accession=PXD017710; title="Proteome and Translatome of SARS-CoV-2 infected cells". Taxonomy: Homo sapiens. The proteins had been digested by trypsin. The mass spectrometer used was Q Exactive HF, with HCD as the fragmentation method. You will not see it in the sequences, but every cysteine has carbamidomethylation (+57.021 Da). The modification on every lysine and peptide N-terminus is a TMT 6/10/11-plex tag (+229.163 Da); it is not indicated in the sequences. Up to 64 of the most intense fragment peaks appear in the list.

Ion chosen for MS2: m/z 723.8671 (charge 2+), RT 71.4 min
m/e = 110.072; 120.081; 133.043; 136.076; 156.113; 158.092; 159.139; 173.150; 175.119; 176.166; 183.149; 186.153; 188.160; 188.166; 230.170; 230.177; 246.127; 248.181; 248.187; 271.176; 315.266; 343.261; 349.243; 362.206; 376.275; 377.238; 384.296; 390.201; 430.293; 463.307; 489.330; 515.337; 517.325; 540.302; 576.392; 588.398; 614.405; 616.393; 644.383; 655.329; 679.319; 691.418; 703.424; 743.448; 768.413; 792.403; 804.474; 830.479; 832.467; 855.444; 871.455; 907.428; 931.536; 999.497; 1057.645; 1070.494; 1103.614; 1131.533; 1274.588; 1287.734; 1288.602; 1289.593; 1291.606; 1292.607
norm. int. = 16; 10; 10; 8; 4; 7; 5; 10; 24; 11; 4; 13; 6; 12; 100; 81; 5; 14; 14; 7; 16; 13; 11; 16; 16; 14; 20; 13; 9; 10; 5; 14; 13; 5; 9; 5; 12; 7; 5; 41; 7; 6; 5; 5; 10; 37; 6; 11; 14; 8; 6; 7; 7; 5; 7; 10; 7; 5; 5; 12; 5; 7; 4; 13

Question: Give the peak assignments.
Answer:
120.081	imm F
133.043	imm C(cam)
136.076	imm Y
158.092	y1-NH3
175.119	y1
230.170	intact tag
271.176	y2-NH3
349.243	a1
377.238	b1
540.302	b2
655.329	b3
679.319	y6
768.413	b4
792.403	y7
855.444	b5
907.428	y8
999.497	b7
1070.494	y9

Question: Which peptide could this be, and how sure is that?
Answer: FYDISSGCIR [secure]

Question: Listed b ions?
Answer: b1, b2, b3, b4, b5 and b7.

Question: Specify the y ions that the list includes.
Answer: y1, y6, y7, y8 and y9.

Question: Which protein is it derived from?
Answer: ATP-binding cassette sub-family B member 6 (ABCB6, Q9NP58), residues 639 to 648.

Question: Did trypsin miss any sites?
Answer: Zero.